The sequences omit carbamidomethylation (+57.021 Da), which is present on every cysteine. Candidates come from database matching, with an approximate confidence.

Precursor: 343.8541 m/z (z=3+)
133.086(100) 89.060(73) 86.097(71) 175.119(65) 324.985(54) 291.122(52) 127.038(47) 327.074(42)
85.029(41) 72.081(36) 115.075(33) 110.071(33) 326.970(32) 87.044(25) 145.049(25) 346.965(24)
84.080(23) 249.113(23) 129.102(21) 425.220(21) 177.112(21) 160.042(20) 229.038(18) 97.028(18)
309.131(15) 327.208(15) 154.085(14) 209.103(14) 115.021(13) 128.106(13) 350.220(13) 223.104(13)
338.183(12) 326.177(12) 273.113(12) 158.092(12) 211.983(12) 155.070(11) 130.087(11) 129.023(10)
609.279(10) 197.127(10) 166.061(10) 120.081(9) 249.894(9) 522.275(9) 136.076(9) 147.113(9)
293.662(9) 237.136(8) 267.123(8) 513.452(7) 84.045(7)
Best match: LVHASPSYR (99%)
Formula: C46H72N14O13; Intensity explained: 24%; Residues whose order the peaks leave open: L1-H3
Fragment matches:
133.086(100) [none] 89.060(73) [none] 86.097(71) [Imm-L/I] 175.119(65) [y1] 324.985(54) [none] 291.122(52) [none] 127.038(47) [none] 327.074(42) [none]
85.029(41) [none] 72.081(36) [Imm-V] 115.075(33) [none] 110.071(33) [Imm-H] 326.970(32) [none] 87.044(25) [none] 145.049(25) [none] 346.965(24) [none]
84.080(23) [none] 249.113(23) [none] 129.102(21) [none] 425.220(21) [y3] 177.112(21) [none] 160.042(20) [none] 229.038(18) [none] 97.028(18) [none]
309.131(15) [none] 327.208(15) [none] 154.085(14) [none] 209.103(14) [none] 115.021(13) [none] 128.106(13) [none] 350.220(13) [b3] 223.104(13) [none]
338.183(12) [y2] 326.177(12) [none] 273.113(12) [none] 158.092(12) [y1-17] 211.983(12) [none] 155.070(11) [none] 130.087(11) [none] 129.023(10) [none]
609.279(10) [y5] 197.127(10) [none] 166.061(10) [none] 120.081(9) [none] 249.894(9) [none] 522.275(9) [y4] 136.076(9) [Imm-Y] 147.113(9) [none]
293.662(9) [none] 237.136(8) [none] 267.123(8) [none] 513.452(7) [none] 84.045(7) [none]

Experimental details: This one is from Mus musculus. Conditions of this sample: material: cerebral cortex; genotype: 14-3-3θ S232A knock-in; sex: male; time: 3 months of age; extract: anti-14-3-3θ immunoprecipitation. The peptides come from proteins digested with trypsin. MS instrument: LTQ Orbitrap Velos | fragmentation: HCD.